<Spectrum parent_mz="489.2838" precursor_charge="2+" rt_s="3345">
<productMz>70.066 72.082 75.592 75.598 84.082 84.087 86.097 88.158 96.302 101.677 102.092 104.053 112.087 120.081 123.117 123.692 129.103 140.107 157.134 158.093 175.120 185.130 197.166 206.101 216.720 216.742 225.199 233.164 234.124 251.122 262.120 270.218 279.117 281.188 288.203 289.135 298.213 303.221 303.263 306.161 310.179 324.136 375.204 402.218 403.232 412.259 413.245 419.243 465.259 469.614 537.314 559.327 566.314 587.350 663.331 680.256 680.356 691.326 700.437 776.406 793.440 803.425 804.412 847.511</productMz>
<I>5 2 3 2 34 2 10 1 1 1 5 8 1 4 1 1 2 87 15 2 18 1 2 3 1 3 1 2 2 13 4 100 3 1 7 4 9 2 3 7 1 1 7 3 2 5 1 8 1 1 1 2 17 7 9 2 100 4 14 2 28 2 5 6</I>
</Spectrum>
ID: K(prop)INFLMR - 0.80 or (prop)-KINFLMR - 0.10
These differ only in where the modification sits.
From protein: Small ribosomal subunit protein bS21m (MRPS21, P82921)
Residues: 71-77
Peaks accounted for for the first candidate: {"86.10": "immonium L/I", "104.05": "immonium M", "112.09": "immonium R-NH3", "120.08": "immonium F", "157.13": "a_1", "158.09": "y_1-NH3", "175.12": "y_1", "234.12": "int NF-CO", "262.12": "int NF", "270.22": "a_2", "281.19": "b_2-NH3", "289.14": "y_2-NH3", "298.21": "b_2", "306.16": "y_2", "375.20": "int INF", "402.22": "y_3-NH3", "412.26": "b_3", "419.24": "y_3", "559.33": "b_4", "566.31": "y_4", "663.33": "y_5-NH3", "680.36": "y_5", "793.44": "y_6"}

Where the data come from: The sample comes from Homo sapiens. Conditions of this sample: strain: U2OS; material: cells (histone gel bands from total extract). Protein cleavage by trypsin. Fragmentation was carried out by HCD, with Q Exactive HF as the instrument.